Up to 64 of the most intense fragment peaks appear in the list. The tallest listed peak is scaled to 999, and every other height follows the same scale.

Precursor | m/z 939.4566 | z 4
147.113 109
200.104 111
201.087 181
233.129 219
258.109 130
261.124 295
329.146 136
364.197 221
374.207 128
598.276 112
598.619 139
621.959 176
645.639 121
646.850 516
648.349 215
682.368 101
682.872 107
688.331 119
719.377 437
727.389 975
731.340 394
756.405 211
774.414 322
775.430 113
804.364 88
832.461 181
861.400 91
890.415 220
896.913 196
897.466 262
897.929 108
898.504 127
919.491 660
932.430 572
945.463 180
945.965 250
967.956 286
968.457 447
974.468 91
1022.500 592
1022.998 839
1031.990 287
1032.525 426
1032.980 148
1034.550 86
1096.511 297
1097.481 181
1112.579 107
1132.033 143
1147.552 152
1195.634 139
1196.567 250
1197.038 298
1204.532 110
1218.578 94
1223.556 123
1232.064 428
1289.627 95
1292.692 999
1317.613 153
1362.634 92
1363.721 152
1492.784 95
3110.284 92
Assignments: 147.113 y1 | 200.104 int. AQ | 201.087 int. EA | 233.129 int. PY-28 | 258.109 int. QE | 261.124 int. PY | 329.146 int. AQE | 374.207 int. PYI | 598.276 b16^3+ | 621.959 b17^3+ | 645.639 b18^3+ | 646.850 y11^2+ | 648.349 y5 | 682.368 y12^2+ | 682.872 y12^2+ M+1 | 688.331 b19^3+ | 719.377 y6 | 731.340 b20^3+ | 804.364 b14^2+ | 832.461 y7 | 861.400 b15^2+ | 890.415 b8 | 896.913 b16^2+ | 919.491 y8 | 932.430 b17^2+ | 967.956 b18^2+ | 968.457 b18^2+ M+1 | 1031.990 b19^2+ | 1096.511 b20^2+ | 1132.033 b21^2+ | 1147.552 b10 | 1195.634 y10 | 1218.578 y33^3+ | 1223.556 b23-17^2+ | 1232.064 b23^2+ | 1292.692 y11 | 1363.721 y12 | 1492.784 y13
Proposed peptides:
#1 TSDSKEEIKEPESFNAAAQEAEAPYISIAC(+57.02)DLIK, probability 99%
Modifications: carbamidomethylation on C30 | Elemental formula: C162H256N40O60S | Precursor error: +1.1 ppm | Explained intensity: 59% | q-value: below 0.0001 | Source protein: Reticulon-4 (Rtn4, Q99P72) | Protein positions: 648-681 | Taxon: Mus musculus | Precursor neutral mass: 3753.797 Da | Order not fixed by the main ion series: S2-I8, K9-E10, P11-F14, Y25-I26, C30-I33

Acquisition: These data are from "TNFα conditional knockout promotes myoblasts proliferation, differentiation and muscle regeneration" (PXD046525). The sample was obtained from Mus musculus. Experimental condition: material: primary myoblasts; genotype: floxed control (Tnf flox); time: 2 days differentiation; extract: cytoplasmic protein fraction. Proteolytic enzyme: trypsin. Which instrument and fragmentation? Orbitrap Exploris 480 and HCD.